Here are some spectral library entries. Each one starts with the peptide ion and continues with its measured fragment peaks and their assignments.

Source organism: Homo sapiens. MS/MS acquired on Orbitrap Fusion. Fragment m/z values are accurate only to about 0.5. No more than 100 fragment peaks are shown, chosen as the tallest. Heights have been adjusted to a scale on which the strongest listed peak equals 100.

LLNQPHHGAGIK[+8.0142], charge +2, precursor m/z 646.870
824.45:100.0 y8
590.26:56.5 y6
137.08:45.9 y1-H2O
199.10:44.6 a2
825.40:31.7 y8 isotope
638.56:30.4
453.29:30.1 y5
155.05:29.4 y1
227.11:22.9 b2
243.13:22.9
136.07:22.0
845.98:20.0
341.20:19.8 b3
129.09:19.2
727.13:18.8
468.25:18.5
1066.48:18.2 y10
596.07:17.8
412.87:17.7
516.42:17.3
132.00:17.0
194.98:16.3
840.26:15.6 b7
670.31:15.5
185.05:15.2
587.30:15.1
252.14:15.0
788.36:14.7
769.84:14.3
668.05:14.2
608.35:14.0
591.28:13.7 y6 isotope
637.56:13.6
240.04:13.3
568.36:12.5
258.01:12.5
325.22:12.2 y3
226.10:12.2
823.39:12.2 b7-NH3
1026.42:12.0
913.41:12.0
642.04:12.0
614.29:11.9
688.08:11.8
703.33:11.8 b6
807.58:11.6
482.39:11.5
628.21:11.3
806.37:11.2
846.98:11.2
795.91:11.0
586.00:11.0
1025.47:10.9 b10
487.45:10.8
813.39:10.5
636.21:10.4
797.48:10.3
640.87:10.3
714.33:10.3
513.33:10.2
228.10:10.1
499.38:10.1
367.22:10.0
727.99:9.9
242.12:9.9
455.22:9.8
803.14:9.7
702.53:9.7
372.15:9.7
358.03:9.7
573.35:9.7
730.17:9.7
912.40:9.6
533.89:9.6 y10 2+
244.14:9.5
454.19:9.5 y5 isotope
625.14:9.4
377.45:9.4
215.11:9.3
215.99:9.2
781.39:9.2
472.13:9.0
613.09:8.9
615.20:8.9
1139.53:8.9
692.56:8.8
525.60:8.8
742.03:8.8
686.48:8.8
469.13:8.7
436.15:8.7
557.09:8.7
1110.78:8.6
1138.57:8.6 b11
841.26:8.5 b7 isotope
832.82:8.2
712.97:8.2
528.17:8.1
602.60:8.1
767.45:8.0
Chance of being right: 0.99

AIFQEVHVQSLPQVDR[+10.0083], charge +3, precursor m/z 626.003
157.09:100.0 a2
952.52:59.9 y8
185.15:51.8 y1 or b2
1051.56:47.6 y9
953.52:40.8 y8 isotope
824.44:34.1 y7
1188.62:29.6 y10
846.60:25.9 y14 2+ or b15 2+
1052.55:25.3
276.09:21.6
405.22:21.2
595.42:20.9
1189.58:18.4 y10 isotope
764.24:18.4
594.68:18.0 y10 2+
237.14:16.9
825.44:15.2
641.30:14.8
935.49:14.5 y8-NH3
312.56:13.0
158.09:12.7
209.14:12.7
847.48:11.9
300.17:11.8 y2
165.08:11.2
765.11:11.1
896.47:11.0
242.12:10.7
477.19:10.3 y8 2+
740.41:10.1
226.16:10.1
737.41:9.9 y6
527.32:9.6 y4
954.50:9.6
773.08:9.6 y13 2+
606.32:9.4 y5-H2O
613.34:9.3
1190.60:8.8
741.41:8.6
366.16:8.5
1050.70:8.5
955.47:8.4
1053.52:8.3
448.94:8.2
937.49:7.9
644.45:7.8 y11 2+
469.26:7.8
934.55:7.8 y8-H2O
709.44:7.5
187.06:7.5
259.11:7.3
272.19:7.0
895.47:6.8
936.50:6.8 y8-NH3 isotope
504.22:6.6
227.12:6.5
399.27:6.4 y3
357.24:6.3
336.21:6.3
725.35:6.1
159.04:6.1
642.30:6.0
1287.70:6.0 y11
868.47:6.0
908.57:5.9
348.19:5.8
478.34:5.7
233.11:5.7
738.38:5.6 y6 isotope
708.61:5.6
699.92:5.6
593.47:5.4
909.53:5.2
155.05:5.1
243.01:5.0
325.23:5.0
623.38:4.9
215.08:4.8
512.43:4.8
406.21:4.8
212.15:4.7
313.26:4.7
951.66:4.7
712.44:4.7
465.28:4.7
258.05:4.7
654.34:4.6
704.39:4.6
365.24:4.6
607.36:4.6
199.07:4.6
494.28:4.5
240.13:4.5
1416.69:4.5 y12
938.40:4.5
576.35:4.4
340.21:4.4
470.34:4.4
186.08:4.3
829.17:4.3
Chance of being right: 0.99

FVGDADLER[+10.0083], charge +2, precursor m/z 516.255
120.13:100.0
785.39:82.8 y7
219.16:68.1 a2
185.11:40.8 y1
137.13:31.4
613.37:29.8 y5
786.35:29.5 y7 isotope
648.30:29.5
427.28:26.9 y3
183.15:22.1
136.17:21.5
157.14:17.8
761.39:17.0
805.50:16.0
199.17:14.1
733.37:12.7
173.07:11.8
669.40:11.2
884.44:11.0 y8
846.53:10.8
649.29:10.5
145.09:10.1
858.42:9.5
429.83:9.5
211.15:9.0
917.55:8.8
110.07:8.8
614.36:8.7 y5 isotope
501.26:8.2
220.16:8.0
155.15:7.7
247.16:7.7 b2
620.35:7.5
291.25:7.2
762.43:7.0
806.52:6.9
918.54:6.7
121.05:6.6
847.51:6.6
129.06:6.5
403.32:6.3
734.46:6.0
784.35:5.7
697.51:5.6
298.18:5.6
201.13:5.6
394.30:5.5
542.25:5.4 y4
885.44:5.4 y8 isotope
728.31:5.3 y6
243.14:5.1
359.11:5.0
184.15:5.0
859.49:4.9
491.41:4.7
200.11:4.7
582.46:4.7
559.29:4.6
197.15:4.6
186.13:4.3
159.03:4.2
362.30:4.2
226.14:4.2
621.30:4.1
214.11:4.1
265.04:4.1
175.13:4.0
167.07:4.0
227.20:4.0
459.44:3.7
540.34:3.7
244.18:3.6
860.50:3.6
409.26:3.6 y3-H2O
443.21:3.5
670.37:3.5
651.38:3.5
839.32:3.5
444.28:3.5
299.15:3.5
420.41:3.4
428.28:3.4 y3 isotope
612.27:3.4
675.42:3.4
787.34:3.3
767.35:3.3 y7-H2O
101.04:3.2
215.17:3.2
789.45:3.2
208.15:3.1
314.21:3.1 y2
423.84:3.1
676.38:3.0
202.14:2.9
296.24:2.9
187.12:2.8
233.05:2.8
270.15:2.7
119.17:2.7
804.52:2.7
Chance of being right: 0.99